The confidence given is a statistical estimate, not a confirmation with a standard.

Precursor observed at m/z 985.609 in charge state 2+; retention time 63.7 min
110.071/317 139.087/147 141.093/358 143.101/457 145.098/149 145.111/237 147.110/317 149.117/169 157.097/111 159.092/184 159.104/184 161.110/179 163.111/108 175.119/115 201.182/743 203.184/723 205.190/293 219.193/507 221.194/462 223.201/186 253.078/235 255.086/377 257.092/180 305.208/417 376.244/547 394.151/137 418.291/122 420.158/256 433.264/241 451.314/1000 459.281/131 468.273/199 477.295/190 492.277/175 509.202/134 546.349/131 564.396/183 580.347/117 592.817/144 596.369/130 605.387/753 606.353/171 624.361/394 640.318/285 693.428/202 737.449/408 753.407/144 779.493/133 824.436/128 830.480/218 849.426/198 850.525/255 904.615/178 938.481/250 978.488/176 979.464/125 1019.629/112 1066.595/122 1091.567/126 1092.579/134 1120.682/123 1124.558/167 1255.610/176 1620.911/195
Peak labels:
- y1, 451.31
- b1, 376.24
- whole tag, 305.21
- b4, 737.45
- b3, 624.36
- b5, 850.53
- b2, 477.30
- y2, 564.40
- y6, 904.62
- b3-H2O, 606.35
- b2-H2O, 459.28
- a3, 596.37
- y8, 1120.68
- b7, 1066.60
- y7, 1019.63
Candidates, best first:
  (itraq8)-ATFIITN(deam)GVALLK(itraq8), probability 0.99
Modifications: an iTRAQ 8-plex tag on the N-terminus, deamidation on N7 and an iTRAQ 8-plex tag on K13; Theoretical neutral mass: 1969.2073 Da; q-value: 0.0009; Precursor neutral mass: 1969.203 Da; Stretches of unproven order: G8-L11

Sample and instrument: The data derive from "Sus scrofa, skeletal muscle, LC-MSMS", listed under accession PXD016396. Source organism: Sus scrofa domesticus. Sample details: run type: fraction series; strain: Duroc x Landrace x Large White crossbred; material: longissimus dorsi skeletal muscle; multiplexed diets: control (1.31% lysine), lysine deficiency (0.83% lysine), lysine rescue, pooled reference; fraction: 8. The peptides result from digestion with trypsin. Fragmentation was carried out by HCD, with Orbitrap Fusion as the instrument.